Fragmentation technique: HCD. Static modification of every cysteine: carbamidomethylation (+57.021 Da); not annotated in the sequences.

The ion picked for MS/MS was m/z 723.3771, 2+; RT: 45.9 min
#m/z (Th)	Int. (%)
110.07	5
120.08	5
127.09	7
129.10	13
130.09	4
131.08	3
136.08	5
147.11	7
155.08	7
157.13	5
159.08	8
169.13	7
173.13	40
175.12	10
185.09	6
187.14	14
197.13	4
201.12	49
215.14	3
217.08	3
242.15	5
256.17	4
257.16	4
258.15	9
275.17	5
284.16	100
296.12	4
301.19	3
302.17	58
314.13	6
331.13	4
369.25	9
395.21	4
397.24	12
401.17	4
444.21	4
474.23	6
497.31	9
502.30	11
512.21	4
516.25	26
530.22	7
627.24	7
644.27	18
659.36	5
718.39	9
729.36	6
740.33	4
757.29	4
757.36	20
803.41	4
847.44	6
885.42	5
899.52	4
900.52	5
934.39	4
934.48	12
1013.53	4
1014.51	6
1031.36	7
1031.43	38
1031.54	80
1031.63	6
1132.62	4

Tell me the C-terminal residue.
Lysine, symbol K.

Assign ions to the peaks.
147.11 y1 +K, 275.17 y2 +Q, 502.30 y4 +NI, 516.25 y9++, 201.12 b2 +SL, 302.17 b3 +T, 129.10 y1-H2O, 130.09 y1-NH3, 257.16 y2-H2O, 258.15 y2-NH3, 284.16 b3-H2O, 397.24 b4-H2O, 173.13 a2, 185.09 internal PS, 187.14 internal LT-CO, 197.13 internal LT-H2O, 215.14 internal LT, 217.08 internal SE, 242.15 internal IQ, 296.12 internal PSE-H2O, 314.13 internal PSE, 331.13 internal SEN, 401.17 internal PSES, 444.21 internal SENI

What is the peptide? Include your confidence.
1. SLTIPSESENIQK, 99%

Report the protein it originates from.
FERM, ARHGEF and pleckstrin domain-containing protein 1 (FARP1, Q9Y4F1), residues 982 to 994.

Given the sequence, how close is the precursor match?
Calculated m/z 723.3777 implies an error of -0.9 ppm.

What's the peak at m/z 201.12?
The annotation at m/z 201.12 is b2, which stands for the first 2 residues (SL), charge 1+.

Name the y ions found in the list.
y1, y2, y4 and y9.